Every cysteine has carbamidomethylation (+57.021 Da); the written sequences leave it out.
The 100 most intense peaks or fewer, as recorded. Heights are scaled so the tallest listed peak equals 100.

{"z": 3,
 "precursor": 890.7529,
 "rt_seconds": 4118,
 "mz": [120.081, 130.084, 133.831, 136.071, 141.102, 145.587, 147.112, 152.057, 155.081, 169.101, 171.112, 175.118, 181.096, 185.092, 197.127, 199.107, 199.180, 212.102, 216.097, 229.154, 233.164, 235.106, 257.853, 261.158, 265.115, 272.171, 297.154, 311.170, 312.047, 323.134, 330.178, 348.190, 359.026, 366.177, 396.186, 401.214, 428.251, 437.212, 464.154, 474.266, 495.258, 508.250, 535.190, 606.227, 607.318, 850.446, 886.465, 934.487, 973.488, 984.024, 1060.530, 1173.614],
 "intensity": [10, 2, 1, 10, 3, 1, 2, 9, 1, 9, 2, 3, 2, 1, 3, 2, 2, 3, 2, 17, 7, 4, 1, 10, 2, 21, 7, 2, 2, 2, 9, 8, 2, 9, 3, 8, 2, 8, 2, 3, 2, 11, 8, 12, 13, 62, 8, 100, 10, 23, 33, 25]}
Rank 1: S(ph)VQS(ph)AAVPAPTSQLLSSLEKDEPR
Confidence in the match: 99%
Calculated monoisotopic mass: 2669.2351 Da
Precursor error: +0.7 ppm
Matched intensity: 66%
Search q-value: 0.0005
From protein: Msx2-interacting protein (SPEN, Q96T58)
Location: 309-332
Species: Homo sapiens
Order not shown by the fragments: S1-A6, P8-A9, P10-L14, L18-D21
Annotated peaks: 934.487 -> y17++, 850.446 -> y15++, 1060.530 -> y9, 1173.614 -> y10, 984.024 -> y18++, 272.171 -> y2, 606.227 -> b6-H3PO4, 973.488 -> y8, 535.190 -> b5-H3PO4, 886.465 -> y7, 401.214 -> y3, 297.154 -> b3-H3PO4, 175.118 -> y1, 197.127 -> int. VP, 199.107 -> int. PT, 171.112 -> int. AV, 464.154 -> b4-H3PO4, 216.097 -> int. SQ, 181.096 -> int. PT-H2O

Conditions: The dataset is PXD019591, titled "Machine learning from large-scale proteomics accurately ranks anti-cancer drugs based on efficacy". Organism of origin: Homo sapiens. Experimental condition: material: cancer cell line. Protease for the digest: trypsin. The experiment used Q Exactive Plus as its mass spectrometer.